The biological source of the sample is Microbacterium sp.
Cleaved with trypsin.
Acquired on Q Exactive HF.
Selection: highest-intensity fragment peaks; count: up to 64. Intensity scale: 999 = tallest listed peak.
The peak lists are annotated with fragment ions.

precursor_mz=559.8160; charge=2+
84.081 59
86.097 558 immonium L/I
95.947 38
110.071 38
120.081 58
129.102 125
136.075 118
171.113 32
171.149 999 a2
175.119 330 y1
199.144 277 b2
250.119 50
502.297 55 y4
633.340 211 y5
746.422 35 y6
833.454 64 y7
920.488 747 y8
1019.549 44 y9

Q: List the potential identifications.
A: VVSSLMVLDR - very strong, 99%

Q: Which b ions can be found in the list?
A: b2.

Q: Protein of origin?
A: Peptidase S11 D-alanyl-D-alanine carboxypeptidase A N-terminal domain-containing protein (MLI01_23380, A0A4Y4BC15, Microbacterium maritypicum), residues 247 to 256; the same sequence is also encoded elsewhere (other genes: 3).

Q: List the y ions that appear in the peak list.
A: y1, y4, y5, y6, y7, y8 and y9.